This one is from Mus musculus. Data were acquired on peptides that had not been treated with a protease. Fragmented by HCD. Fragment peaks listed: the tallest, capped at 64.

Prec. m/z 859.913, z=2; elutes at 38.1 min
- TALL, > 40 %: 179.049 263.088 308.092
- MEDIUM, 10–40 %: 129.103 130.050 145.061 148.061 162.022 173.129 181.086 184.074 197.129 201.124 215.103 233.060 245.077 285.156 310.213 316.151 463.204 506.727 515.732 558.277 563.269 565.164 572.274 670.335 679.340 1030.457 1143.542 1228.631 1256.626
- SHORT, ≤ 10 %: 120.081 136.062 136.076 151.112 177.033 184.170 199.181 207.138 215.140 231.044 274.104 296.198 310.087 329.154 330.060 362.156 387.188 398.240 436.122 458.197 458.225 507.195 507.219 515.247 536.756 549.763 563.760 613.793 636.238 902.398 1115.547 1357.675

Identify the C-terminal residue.
Glutamate, symbol E.

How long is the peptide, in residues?
15 residues.

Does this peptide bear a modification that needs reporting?
No, none.

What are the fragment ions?
148.06	y1 +E
263.09	y2 +D
362.16	y3 +V
463.20	y4 +T
902.40	b8
1030.46	b9 +Q
515.73	b9^2+
1143.54	b10 +L
572.27	b10^2+
1256.63	b11 +I
1357.68	b12 +T
679.34	b12^2+
130.05	y1-H2O
245.08	y2-H2O
558.28	y5-H2O
506.73	b9-H2O^2+
507.22	b9-NH3^2+
563.27	b10-H2O^2+
563.76	b10-NH3^2+
670.34	b12-H2O^2+
1115.55	a10
1228.63	a11
316.15	int(TVD)
458.23	int(DTQL)

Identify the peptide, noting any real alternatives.
ADNQTRDTQLITVDE (confident, 99%)

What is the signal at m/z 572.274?
For m/z 572.274, the assignment is b10^2+: the first 10 residues (ADNQTRDTQL), charge 2+.

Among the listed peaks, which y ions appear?
y1, y2, y3 and y4.

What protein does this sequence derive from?
NADH dehydrogenase [ubiquinone] iron-sulfur protein 4, mitochondrial (Ndufs4, Q9CXZ1), residues 43 to 57.